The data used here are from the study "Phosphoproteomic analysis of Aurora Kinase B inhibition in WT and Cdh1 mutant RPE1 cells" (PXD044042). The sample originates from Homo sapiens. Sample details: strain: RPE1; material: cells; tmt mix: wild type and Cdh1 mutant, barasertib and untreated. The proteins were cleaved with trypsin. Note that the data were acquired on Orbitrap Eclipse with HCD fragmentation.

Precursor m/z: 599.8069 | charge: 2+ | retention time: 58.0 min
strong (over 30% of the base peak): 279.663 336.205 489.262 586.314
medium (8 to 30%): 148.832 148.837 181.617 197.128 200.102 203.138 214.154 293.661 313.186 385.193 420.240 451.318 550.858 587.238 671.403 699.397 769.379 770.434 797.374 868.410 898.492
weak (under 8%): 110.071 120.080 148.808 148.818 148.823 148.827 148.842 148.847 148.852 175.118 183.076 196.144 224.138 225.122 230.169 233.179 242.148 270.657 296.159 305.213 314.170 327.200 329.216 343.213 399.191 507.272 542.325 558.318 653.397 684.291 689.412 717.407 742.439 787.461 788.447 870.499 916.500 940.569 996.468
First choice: [TMTpro]-DS[Phospho]PLAQLA
Estimated confidence: firm
PTMs: a TMTpro tag on the N-terminus and phosphorylation on S2; Precursor error: +2.1 ppm; Organism: Homo sapiens; Residues whose order the peaks leave open: L7-A8
Peak annotations: 489.262: b2-H3PO4, 586.314: b3-H3PO4, 699.397: b4-H3PO4, 797.374: b4, 868.410: b5, 587.238: b2, 770.434: b5-H3PO4, 769.379: a4, 420.240: b1, 313.186: y3-H2O, 203.138: y2, 898.492: b6-H3PO4, 305.213: intact tag, 996.468: b6, 684.291: b3, 314.170: y3-NH3